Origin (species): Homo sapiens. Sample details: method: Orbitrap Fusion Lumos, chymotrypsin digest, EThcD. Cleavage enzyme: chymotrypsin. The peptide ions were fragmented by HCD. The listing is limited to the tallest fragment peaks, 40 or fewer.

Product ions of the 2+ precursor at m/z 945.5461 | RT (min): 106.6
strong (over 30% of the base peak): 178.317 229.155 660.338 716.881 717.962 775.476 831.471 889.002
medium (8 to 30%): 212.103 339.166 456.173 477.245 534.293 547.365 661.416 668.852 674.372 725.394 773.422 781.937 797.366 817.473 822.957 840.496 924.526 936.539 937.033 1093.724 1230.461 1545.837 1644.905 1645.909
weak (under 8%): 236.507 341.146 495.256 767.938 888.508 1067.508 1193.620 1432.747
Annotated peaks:
ion	m/z
y2+ +PL	229.16
y9+	1093.72
y9++	547.37
y11++ +VE	661.42
y12++ +I	717.96
y13++ +D	775.48
b2+ +PN	212.10
b3+ +E	341.15
b4+ +D	456.17
b7+ +IVE	797.37
b9+ +RN	1067.51
b11++ +IR	668.85
b12++ +I	725.39
b13++ +I	781.94
b14++ +V	831.47
y15-NH3++	888.51
b11-NH3++	660.34
b12-NH3+	1432.75
b12-NH3++	716.88
b13-NH3+	1545.84
b13-NH3++	773.42
b14-NH3+	1644.91
b14-NH3++	822.96
p-H2O++	936.54
p-NH3++	937.03
b14-NH3+ isotope	1645.91
Proposed peptides: {"PNEDIVERNIRIIVPL": "99%"}
Matched intensity: 68%
Bond coverage: 10 of 15
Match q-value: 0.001
Neutral mass: 1889.078 Da
Peptide ends: one end was not made by the enzyme